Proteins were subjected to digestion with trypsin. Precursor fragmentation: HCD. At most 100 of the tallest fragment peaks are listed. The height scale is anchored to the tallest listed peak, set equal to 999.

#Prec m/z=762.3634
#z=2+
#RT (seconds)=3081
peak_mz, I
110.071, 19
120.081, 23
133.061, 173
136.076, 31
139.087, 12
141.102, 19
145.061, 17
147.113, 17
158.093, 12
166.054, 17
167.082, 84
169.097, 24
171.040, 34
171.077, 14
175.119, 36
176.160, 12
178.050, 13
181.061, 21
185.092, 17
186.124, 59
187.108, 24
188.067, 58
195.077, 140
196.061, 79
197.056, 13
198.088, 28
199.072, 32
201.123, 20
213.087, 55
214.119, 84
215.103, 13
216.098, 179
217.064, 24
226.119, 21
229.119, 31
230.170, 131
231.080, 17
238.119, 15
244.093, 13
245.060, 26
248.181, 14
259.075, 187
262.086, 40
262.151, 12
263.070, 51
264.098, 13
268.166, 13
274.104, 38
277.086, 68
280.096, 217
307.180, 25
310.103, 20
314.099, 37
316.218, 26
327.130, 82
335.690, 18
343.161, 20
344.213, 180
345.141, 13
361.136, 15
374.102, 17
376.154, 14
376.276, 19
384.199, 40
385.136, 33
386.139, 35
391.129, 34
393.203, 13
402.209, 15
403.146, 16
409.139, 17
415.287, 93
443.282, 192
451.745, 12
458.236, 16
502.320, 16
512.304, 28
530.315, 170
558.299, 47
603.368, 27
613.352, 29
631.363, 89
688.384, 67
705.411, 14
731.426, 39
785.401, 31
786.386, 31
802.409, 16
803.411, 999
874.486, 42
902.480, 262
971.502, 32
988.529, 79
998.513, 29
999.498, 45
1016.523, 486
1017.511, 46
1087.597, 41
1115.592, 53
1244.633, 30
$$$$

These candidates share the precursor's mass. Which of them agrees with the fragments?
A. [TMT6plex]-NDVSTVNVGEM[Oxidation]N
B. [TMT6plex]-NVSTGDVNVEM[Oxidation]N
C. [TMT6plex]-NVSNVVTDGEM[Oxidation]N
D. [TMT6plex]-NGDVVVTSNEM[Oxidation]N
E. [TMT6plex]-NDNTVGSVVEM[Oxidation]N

[TMT6plex]-NVSTGDVNVEM[Oxidation]N (B).

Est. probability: 0.99
Interpreted peaks: 803.411 -> b_6 | 1016.523 -> b_8 | 902.480 -> b_7 | 280.096 -> y_2 | 443.282 -> b_2 | 259.075 -> internal-EM[Oxidation]-H2O | 344.213 -> b_1 | 216.098 -> y_2-CH4SO | 133.061 -> y_1 | 530.315 -> b_3 | 230.170 -> intact tag | 415.287 -> a_2 | 631.363 -> b_4 | 214.119 -> internal-VN | 988.529 -> a_8 | 277.086 -> internal-EM[Oxidation] | 688.384 -> b_5 | 186.124 -> internal-VN-CO | 1115.592 -> b_9 | 263.070 -> y_2-NH3 | 999.498 -> b_8-NH3 | 874.486 -> a_7 | 1087.597 -> a_9 | 262.086 -> y_2-H2O | 274.104 -> internal-TGD | 391.129 -> y_3-H2O | 786.386 -> b_6-NH3 | 785.401 -> b_6-H2O | 229.119 -> internal-VE | 1244.633 -> b_10 | 613.352 -> b_4-H2O | 998.513 -> b_8-H2O | 512.304 -> b_3-H2O | 603.368 -> a_4 | 316.218 -> a_1 | 169.097 -> internal-VS-H2O | 187.108 -> internal-VS | 343.161 -> internal-NVE | 201.123 -> internal-VE-CO | 409.139 -> y_3 | 502.320 -> a_3 | 361.136 -> internal-STGD | 376.154 -> internal-VEM[Oxidation] | 215.103 -> internal-DV | 345.141 -> y_3-CH4SO